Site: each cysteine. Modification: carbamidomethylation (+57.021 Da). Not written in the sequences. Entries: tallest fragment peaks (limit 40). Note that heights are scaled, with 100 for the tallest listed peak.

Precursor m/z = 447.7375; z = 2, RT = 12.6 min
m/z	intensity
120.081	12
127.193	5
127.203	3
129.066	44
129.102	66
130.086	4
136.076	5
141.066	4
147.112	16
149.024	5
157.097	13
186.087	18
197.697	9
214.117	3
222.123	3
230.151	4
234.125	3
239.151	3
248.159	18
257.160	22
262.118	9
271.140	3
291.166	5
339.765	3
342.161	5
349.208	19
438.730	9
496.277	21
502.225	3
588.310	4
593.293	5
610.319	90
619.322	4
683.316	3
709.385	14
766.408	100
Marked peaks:
147.112 → y1
248.159 → y2
349.208 → y3
496.277 → y4
610.319 → y5
709.385 → y6
766.408 → y7
129.066 → b2
186.087 → b3
129.102 → y1-H2O
130.086 → y1-NH3
230.151 → y2-H2O
593.293 → y5-NH3
438.730 → prec-H2O++
157.097 → int. GV
214.117 → int. VN
234.125 → int. NF-CO
262.118 → int. NF
271.140 → int. GVN
120.081 → immonium F
Possible identities:
  GAGVNFTTK (99%)
Molecular formula: C39H63N11O13; Calculated mass: 893.4607 Da; Mass error: -0.3 ppm

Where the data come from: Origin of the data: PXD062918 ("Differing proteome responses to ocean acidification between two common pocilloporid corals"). The material is from Stylophora pistillata. Conditions of this sample: material: whole body tissue; treatment: seawater pCO2 ~480 ppm (control); time: 62 days; medium: seawater at 28 C; method: Q Exactive HF, label-free. The sample was digested using trypsin. Method used for fragmentation: HCD.